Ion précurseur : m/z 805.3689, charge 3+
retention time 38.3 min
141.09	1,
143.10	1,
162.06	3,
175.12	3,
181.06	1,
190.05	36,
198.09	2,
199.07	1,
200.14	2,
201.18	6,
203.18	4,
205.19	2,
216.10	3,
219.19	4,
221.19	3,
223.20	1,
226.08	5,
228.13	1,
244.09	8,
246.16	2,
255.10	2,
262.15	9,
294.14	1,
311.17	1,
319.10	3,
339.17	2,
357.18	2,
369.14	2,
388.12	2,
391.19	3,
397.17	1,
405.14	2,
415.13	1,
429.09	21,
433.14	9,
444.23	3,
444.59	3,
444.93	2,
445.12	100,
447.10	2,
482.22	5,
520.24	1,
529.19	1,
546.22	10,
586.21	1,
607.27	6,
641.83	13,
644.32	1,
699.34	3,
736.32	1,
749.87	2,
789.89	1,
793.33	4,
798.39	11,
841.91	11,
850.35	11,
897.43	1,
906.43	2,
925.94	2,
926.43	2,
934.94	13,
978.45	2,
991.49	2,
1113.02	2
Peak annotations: y1 +R 175.12, y2 +S 262.15, y3 +E 391.19, y4 +E 520.24, y5 +S 607.27, y6 +E 736.32, y7 +G 793.33, y7(2+) 397.17, y8 +G 850.35, y9(2+) +K[+304.2054] 641.83, y10(2+) +D 699.34, y11(2+) +T 749.87, y12(2+) +P 798.39, y13(2+) +S 841.91, y14(2+) +E 906.43, y15(2+) +G 934.94, y16(2+) +L 991.49, y18(2+) +EN 1113.02, b1 +[+42.0106]-M[+15.9949] 190.05, b2 +E 319.10, b3 +N 433.14, b4 +L 546.22, y14-H2O(2+) 897.43, y15-H2O(2+) 925.94, y15-NH3(2+) 926.43, b2-CH4SO 255.10, b3-CH4SO 369.14, b3-H2O 415.13, b4-CH4SO 482.22, b4-NH3 529.19, b5-NH3 586.21, a1 162.06, a3 405.14, int. NL-CO 200.14, int. EN-CO 216.10, int. EN-H2O 226.08, int. NL 228.13, int. EN 244.09, int. ENL-H2O 339.17, int. ENL 357.18
Top hit: [+42.0106]-M[+15.9949]ENLGESPTDK[+304.2054]GGESEESR
Assignment confidence: very strong
Chemical formula: C89[13C]7H156N27[15N]O42S | Calculated mass: 2413.0858 Da | Bonds covered: 18 of 18

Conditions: Taxonomy: Rattus rattus. Cleavage enzyme: trypsin. The spectra come from LTQ Orbitrap Velos, and fragmentation was by HCD.